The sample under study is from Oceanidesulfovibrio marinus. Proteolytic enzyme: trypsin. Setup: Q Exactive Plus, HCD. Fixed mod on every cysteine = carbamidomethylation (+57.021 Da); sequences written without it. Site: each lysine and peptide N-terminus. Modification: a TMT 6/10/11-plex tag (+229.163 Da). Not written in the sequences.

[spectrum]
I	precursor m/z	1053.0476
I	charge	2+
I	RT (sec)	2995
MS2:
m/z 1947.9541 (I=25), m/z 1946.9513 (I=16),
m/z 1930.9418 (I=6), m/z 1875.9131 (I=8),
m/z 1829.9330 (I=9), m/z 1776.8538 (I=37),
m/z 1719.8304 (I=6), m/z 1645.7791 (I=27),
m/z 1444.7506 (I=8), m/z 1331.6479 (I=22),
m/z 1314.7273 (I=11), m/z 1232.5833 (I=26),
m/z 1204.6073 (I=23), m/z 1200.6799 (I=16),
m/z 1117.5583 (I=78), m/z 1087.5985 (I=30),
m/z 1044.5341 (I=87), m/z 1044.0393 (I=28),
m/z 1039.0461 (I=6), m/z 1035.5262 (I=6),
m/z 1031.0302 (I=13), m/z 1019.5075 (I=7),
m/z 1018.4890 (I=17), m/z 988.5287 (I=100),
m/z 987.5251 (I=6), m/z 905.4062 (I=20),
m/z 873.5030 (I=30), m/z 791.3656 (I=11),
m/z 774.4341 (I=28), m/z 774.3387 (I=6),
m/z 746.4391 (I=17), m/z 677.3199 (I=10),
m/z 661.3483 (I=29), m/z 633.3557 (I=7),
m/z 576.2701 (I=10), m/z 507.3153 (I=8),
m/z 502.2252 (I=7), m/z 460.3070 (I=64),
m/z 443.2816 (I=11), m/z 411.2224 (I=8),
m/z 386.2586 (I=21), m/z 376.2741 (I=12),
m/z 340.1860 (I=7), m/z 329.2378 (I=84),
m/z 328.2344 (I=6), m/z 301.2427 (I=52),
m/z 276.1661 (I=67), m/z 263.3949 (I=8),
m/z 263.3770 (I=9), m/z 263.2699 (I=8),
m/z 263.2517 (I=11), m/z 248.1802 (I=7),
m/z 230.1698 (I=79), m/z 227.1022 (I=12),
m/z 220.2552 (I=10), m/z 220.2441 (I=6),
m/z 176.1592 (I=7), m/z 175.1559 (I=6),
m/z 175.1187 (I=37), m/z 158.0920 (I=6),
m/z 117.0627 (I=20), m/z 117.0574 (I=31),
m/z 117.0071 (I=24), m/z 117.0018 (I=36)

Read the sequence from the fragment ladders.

Since the precursor at m/z 1053.0476 has charge 2+, its neutral mass is 2104.081 Da.

y ions read from the C-terminal end; the starting point is water plus a proton (19.018):
y1 175.1187: +156.1009 = R
y2 276.1661: +101.0474 = T
y ion 576.2701: +300.1040 = a mass that would fit H + Y, or N + W
y ion 677.3199: +101.0498 = T
y ion 791.3656: +114.0457 = N
y ion 905.4062: +114.0406 = N
y ion 1018.4890: +113.0828 = L/I
y ion 1117.5583: +99.0693 = V
y ion 1232.5833: +115.0250 = D
y ion 1331.6479: +99.0646 = V
y ion 1444.7506: +113.1027 = L/I
y ion 1719.8304: +275.0798 = a mass that would fit M(+15.99) + Q
y ion 1776.8538: +57.0234 = G
From the last y ion up to MH+: 328.23 = V with the terminal +229.16

b series, read from the N-terminus, starting from a proton (1.007):
b1 329.2378: +328.2305 = V with the terminal +229.16
b2 386.2586: +57.0208 = G
b3 443.2816: +57.0230 = G
b ion 661.3483: +218.0667 = a mass that would fit A + M(+15.99), or M + S
b ion 774.4341: +113.0858 = L/I
b ion 873.5030: +99.0689 = V
b ion 988.5287: +115.0257 = D
b ion 1087.5985: +99.0698 = V
b ion 1200.6799: +113.0814 = L/I
b ion 1314.7273: +114.0474 = N
b ion 1829.9330: +515.2057 = an open gap
Final b -> MH+ less water: 257.14 = a mass that would fit R + T

These singly charged ions give only part of the sequence: VGG(218.0667 Da)LVDVLNNT(300.1040 Da)TR. I and L are not distinguished.

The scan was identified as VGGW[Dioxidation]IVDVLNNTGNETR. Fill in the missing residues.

218.0667: W[Dioxidation], 218.069 by calculation
300.1040: GNE, 300.107 by calculation
Whole peptide: calculated 2104.075 Da, measured 2104.081.

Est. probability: 90%
Labelled peaks:
158.0920	y1-NH3
175.1187	y1
230.1698	cleaved tag
276.1661	y2
301.2427	a1
329.2378	b1
386.2586	b2
443.2816	b3
502.2252	y4-NH3
576.2701	y5
633.3557	a4
661.3483	b4
677.3199	y6
746.4391	a5
774.3387	y7-NH3
774.4341	b5
791.3656	y7
873.5030	b6
905.4062	y8
988.5287	b7
1018.4890	y9
1044.0393	prec-H2O++
1044.5341	prec-NH3++
1087.5985	b8
1117.5583	y10
1200.6799	b9
1232.5833	y11
1314.7273	b10
1331.6479	y12
1444.7506	y13
1645.7791	y14-NH3
1719.8304	y15
1776.8538	y16
1829.9330	b15